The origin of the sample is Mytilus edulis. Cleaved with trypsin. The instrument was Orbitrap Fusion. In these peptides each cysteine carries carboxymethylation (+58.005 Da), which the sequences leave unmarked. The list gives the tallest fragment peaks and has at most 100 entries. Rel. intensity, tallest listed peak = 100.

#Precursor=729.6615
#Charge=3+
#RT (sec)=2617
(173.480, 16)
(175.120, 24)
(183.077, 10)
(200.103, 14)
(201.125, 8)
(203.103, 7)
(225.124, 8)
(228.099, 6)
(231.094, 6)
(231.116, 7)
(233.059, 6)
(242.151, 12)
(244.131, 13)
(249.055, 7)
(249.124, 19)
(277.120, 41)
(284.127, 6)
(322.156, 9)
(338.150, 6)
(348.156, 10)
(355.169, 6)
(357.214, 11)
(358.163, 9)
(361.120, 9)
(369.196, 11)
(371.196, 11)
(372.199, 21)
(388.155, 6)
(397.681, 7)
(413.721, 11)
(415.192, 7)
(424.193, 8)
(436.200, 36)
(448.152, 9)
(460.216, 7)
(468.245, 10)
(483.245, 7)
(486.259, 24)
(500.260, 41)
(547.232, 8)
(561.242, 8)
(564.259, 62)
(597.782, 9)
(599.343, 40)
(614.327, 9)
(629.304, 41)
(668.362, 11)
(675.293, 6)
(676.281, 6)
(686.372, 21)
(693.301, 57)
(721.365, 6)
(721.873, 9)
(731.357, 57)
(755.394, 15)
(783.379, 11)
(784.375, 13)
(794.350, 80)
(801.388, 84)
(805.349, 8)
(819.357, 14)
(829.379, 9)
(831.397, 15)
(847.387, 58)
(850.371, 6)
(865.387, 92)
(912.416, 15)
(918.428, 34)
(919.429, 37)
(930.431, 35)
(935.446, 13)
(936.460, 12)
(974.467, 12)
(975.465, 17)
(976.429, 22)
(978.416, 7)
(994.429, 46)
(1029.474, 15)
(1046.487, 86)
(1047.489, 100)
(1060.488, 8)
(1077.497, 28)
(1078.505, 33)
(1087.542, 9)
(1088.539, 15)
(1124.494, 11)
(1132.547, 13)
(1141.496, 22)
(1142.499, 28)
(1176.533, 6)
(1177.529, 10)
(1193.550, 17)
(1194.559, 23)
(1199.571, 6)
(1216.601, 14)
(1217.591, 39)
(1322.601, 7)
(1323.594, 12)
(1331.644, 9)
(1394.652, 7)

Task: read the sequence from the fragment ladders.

The neutral mass of the precursor (m/z 729.6615, 3+) is 2185.963 Da.

The y series goes from the C-terminus, and its starting value is water plus a proton (19.018):
y1 175.120: +156.102 = R
y2 322.156: +147.036 = M(+15.99)
y3 436.200: +114.044 = N
y4 564.259: +128.059 = Q
y5 693.301: +129.042 = E
y6 794.350: +101.049 = T
y7 865.387: +71.037 = A
y8 994.429: +129.042 = E
y9 1141.496: +147.067 = F
Beyond the last y ion, up to the whole peptide (MH+): 1045.47 = residues left unassigned

Take a proton (1.007) as the start and read the b series from the N-terminus:
b2 244.131: +243.124 = a gap that could be D + K, or R + S
b3 357.214: +113.083 = L/I
b4 486.259: +129.045 = E
b5 599.343: +113.084 = L/I
b6 686.372: +87.029 = S
b7 847.387: +161.015 = C(+58.01)
b8 918.428: +71.041 = A
b9 1046.487: +128.059 = Q
b10 1193.550: +147.063 = F
b11 1322.601: +129.051 = E

The steps fix (243.124 Da)LELSCAQFEATEQNM[+15.9949]R, where a mass stands for residues that they leave open. Mass does not tell L from I, so L stands for either.

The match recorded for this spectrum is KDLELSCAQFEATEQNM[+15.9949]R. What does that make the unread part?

- KD: calculated 243.122, observed 243.124
The whole peptide comes to 2185.962 Da, against 2185.963 measured.

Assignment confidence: firm, 99%
Assigned peaks: 1047.489 b9 M+1, 865.387 y7, 1046.487 b9, 801.388 y7-CH4SO, 794.350 y6, 564.259 y4, 847.387 b7, 693.301 y5, 994.429 y8, 277.120 int FE, 500.260 y4-CH4SO, 629.304 y5-CH4SO, 599.343 b5, 919.429 b8 M+1, 436.200 y3, 930.431 y8-CH4SO, 918.428 b8, 1078.505 y9-CH4SO M+1, 1142.499 y9 M+1, 1077.497 y9-CH4SO, 175.120 y1, 486.259 b4, 1194.559 b10 M+1, 1141.496 y9, 976.429 y8-H2O, 686.372 b6, 372.199 y3-CH4SO, 249.124 int FE-CO, 1193.550 b10, 200.103 int AQ, 244.131 b2, 1323.594 b11 M+1, 357.214 b3, 668.362 b6-H2O, 348.156 int FEA, 468.245 b4-H2O, 361.120 int CAQ, 448.152 int SCAQ, 322.156 y2, 829.379 b7-H2O, 358.163 int DLE, 201.125 int LS, 547.232 y4-NH3, 1322.601 b11, 415.192 b7-H2O++, 249.055 int SC, 397.681 y6++, 1176.533 b10-NH3, 676.281 y5-NH3, 233.059 int CA, 338.150 y5-H2O++, 675.293 y5-H2O